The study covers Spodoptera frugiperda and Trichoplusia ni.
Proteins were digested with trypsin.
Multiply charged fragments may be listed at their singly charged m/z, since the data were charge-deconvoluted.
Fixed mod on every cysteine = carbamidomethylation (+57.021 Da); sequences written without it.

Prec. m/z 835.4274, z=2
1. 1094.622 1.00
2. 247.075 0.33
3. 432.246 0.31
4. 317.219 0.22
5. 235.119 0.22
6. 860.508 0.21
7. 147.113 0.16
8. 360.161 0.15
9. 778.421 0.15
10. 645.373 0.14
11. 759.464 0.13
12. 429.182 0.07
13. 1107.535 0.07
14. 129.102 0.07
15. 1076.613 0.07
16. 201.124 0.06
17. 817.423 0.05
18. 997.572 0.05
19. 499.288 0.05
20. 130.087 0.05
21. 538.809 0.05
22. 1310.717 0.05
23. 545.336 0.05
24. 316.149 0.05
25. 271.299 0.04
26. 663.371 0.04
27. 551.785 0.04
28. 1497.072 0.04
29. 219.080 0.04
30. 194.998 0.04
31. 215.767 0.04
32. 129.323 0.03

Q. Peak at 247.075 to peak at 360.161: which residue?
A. Subtraction gives 113.086, which matches the residue mass of leucine or isoleucine (L/I) (113.084).

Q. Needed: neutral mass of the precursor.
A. The calculation (m/z − 1.00728) × 2 returns 1668.840 Da.

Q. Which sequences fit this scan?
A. MDISEPHTLTIN(deam)GLK, 99%

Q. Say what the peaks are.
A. 147.113 -> y1, 317.219 -> y3, 432.246 -> y4, 545.336 -> y5, 759.464 -> y7, 860.508 -> y8, 997.572 -> y9, 499.288 -> y9²⁺, 1094.622 -> y10, 1310.717 -> y12, 247.075 -> b2, 360.161 -> b3, 129.102 -> y1-H2O, 130.087 -> y1-NH3, 1076.613 -> y10-H2O, 538.809 -> y10-H2O²⁺, 429.182 -> b4-H2O, 219.080 -> a2, 201.124 -> int(IS), 235.119 -> int(PH), 316.149 -> int(DIS)

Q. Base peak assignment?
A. The signal at m/z 1094.622 is annotated y10: the last 10 residues (PHTLTINGLK), charge 1+.

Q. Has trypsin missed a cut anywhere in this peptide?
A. It has none.